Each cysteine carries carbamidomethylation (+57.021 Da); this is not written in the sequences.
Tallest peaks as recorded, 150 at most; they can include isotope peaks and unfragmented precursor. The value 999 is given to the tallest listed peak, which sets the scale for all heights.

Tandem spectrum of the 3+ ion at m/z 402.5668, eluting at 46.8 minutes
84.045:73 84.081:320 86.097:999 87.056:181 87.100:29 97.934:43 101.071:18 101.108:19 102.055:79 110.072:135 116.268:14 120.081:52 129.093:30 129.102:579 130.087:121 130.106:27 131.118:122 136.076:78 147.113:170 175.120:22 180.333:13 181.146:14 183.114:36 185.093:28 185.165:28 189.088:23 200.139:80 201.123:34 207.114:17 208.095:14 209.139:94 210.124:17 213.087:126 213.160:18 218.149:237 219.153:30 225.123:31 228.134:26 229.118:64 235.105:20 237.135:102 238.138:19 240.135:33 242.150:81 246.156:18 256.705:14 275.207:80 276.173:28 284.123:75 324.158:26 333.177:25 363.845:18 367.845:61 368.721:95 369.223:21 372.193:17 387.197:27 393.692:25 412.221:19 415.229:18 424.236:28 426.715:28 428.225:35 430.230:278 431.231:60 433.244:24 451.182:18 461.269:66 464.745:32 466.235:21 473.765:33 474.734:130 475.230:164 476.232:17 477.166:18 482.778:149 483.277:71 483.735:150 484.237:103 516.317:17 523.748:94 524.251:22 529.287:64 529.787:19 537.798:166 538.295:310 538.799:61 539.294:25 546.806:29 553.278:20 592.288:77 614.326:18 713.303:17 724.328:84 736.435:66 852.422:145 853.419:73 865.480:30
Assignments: 147.113 y(1) +K, 275.207 y(2) +K, 461.269 y(4) +GE, 736.435 y(6) +FK, 368.721 y(6)++, 865.480 y(7) +E, 433.244 y(7)++, 482.778 y(8)++ +V, 546.806 y(9)++ +Q, 242.150 b(2) +IQ, 129.102 y(1)-H2O, 130.087 y(1)-NH3, 424.236 y(7)-H2O++, 537.798 y(9)-H2O++, 538.295 y(9)-NH3++, 225.123 b(2)-NH3, 84.045 imm(E-H2O), 84.081 imm(K-NH3), 86.097 imm(L/I), 101.071 imm(Q), 101.108 imm(K), 102.055 imm(E), 120.081 imm(F), 87.100 imm(L/I) M+1, 130.106 y(1)-H2O M+1, 369.223 y(6)++ M+1, 483.277 y(8)++ M+1, 538.799 y(9)-NH3++ M+1
Sequences that fit: {"IQVEFKGEKK": 0.99}
Modifications: none; Elemental formula: C55H92N14O16; Precursor error: -2.5 ppm; Intensity explained: 50%; Cleavages seen: 7 of 9; Residues whose order the peaks leave open: F5-K6, G7-E8
Likely interfering peptide: HVQTEEKNPLPDAK [z=4] - 218.149 y(2), 237.135 b(2), 333.177 y(3), 430.230 y(4), 724.328 b(6), 852.422 b(7)

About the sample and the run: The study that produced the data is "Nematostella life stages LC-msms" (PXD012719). The sample is from Nematostella vectensis. Proteolytic enzyme: trypsin. Spectra from Q Exactive, fragmentation method HCD.